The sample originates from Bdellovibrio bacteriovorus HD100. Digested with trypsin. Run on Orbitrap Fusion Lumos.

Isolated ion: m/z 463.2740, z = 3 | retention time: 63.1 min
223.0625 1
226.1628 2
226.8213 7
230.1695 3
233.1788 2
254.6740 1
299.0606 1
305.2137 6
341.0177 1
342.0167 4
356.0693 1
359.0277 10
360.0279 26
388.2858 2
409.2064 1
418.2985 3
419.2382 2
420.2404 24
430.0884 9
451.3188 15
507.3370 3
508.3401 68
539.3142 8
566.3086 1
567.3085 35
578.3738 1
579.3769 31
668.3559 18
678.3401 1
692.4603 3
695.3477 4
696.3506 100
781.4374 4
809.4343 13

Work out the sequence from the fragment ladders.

Precursor m/z 463.2740 at 3+ works out to 1386.800 Da neutral mass.

The y ions, taken from the C-terminus, build up from water plus a proton (19.018):
y1 451.3188: +432.3010 = K(+304.21)
y2 508.3401: +57.0213 = G
y3 579.3769: +71.0368 = A
y4 692.4603: +113.0834 = L/I
From the end of the y ladder to the whole peptide (MH+): 695.35 = a gap (residues unknown)

With a proton (1.007) as the starting point, the b ladder from the N-terminus reads:
b1 420.2404: +419.2331 = D with the terminal +304.21
b2 567.3085: +147.0681 = F
b3 696.3506: +129.0421 = E
b4 809.4343: +113.0837 = L/I
Spacing between the final b ion and MH+ minus water: 560.36 = a gap (could be K(+304.21) + Q, in either order)

[TMTpro]-DFELAGK[TMTpro] matches; calculated mass 1386.800 Da. The ladders do not distinguish L from I.

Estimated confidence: 0.99
Matched peaks: 696.3506 (b3); 508.3401 (y2); 567.3085 (b2); 579.3769 (y3); 420.2404 (b1); 668.3559 (a3); 451.3188 (y1); 809.4343 (b4); 539.3142 (a2); 305.2137 (intact tag); 781.4374 (a4); 692.4603 (y4); 226.1628 (y1^2); 254.6740 (y2^2); 678.3401 (b3-H2O)